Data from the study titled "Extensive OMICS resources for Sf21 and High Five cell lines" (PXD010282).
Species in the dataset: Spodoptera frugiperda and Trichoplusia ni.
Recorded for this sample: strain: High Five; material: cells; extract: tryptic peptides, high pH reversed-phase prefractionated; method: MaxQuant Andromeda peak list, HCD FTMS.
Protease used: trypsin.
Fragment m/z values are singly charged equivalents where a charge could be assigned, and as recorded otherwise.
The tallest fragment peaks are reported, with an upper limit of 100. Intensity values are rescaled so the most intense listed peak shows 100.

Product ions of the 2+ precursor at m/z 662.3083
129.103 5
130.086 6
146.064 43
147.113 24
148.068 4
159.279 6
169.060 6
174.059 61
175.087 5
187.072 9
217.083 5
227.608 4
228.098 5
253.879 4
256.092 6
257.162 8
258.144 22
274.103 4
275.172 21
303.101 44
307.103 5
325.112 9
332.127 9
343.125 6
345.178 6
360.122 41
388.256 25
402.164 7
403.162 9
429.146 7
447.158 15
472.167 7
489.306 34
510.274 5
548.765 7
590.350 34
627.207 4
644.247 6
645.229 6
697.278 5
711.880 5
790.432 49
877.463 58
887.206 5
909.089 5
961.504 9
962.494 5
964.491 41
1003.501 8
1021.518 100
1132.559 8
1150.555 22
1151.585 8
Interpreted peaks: 129.103 (y_1-H2O) | 130.086 (y_1-NH3) | 146.064 (a_1) | 147.113 (y_1) | 169.060 (int EG-H2O) | 174.059 (b_1) | 187.072 (int EG) | 217.083 (int SE) | 256.092 (int EGS-H2O) | 257.162 (y_2-H2O) | 258.144 (y_2-NH3) | 274.103 (int EGS) | 275.172 (y_2) | 303.101 (b_2) | 332.127 (a_3) | 360.122 (b_3) | 388.256 (y_3) | 429.146 (b_4-H2O) | 447.158 (b_4) | 489.306 (y_4) | 590.350 (y_5) | 790.432 (y_7) | 877.463 (y_8) | 964.491 (y_9) | 1003.501 (y_10-H2O) | 1021.518 (y_10) | 1132.559 (y_11-H2O) | 1150.555 (y_11)
Assignment: [+42.0106]-MEGSSEATTLQK - 99%
PTMs: acetylation on the N-terminus
Formula: C53H90N14O23S
Matched intensity: 83%
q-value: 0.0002
Source protein: Uncharacterized protein LOC113507671 (LOC113507671, A0A7E5WZR1)
Residues: 1-12
Taxon: Trichoplusia ni
Residues the ladder does not order: E6-A7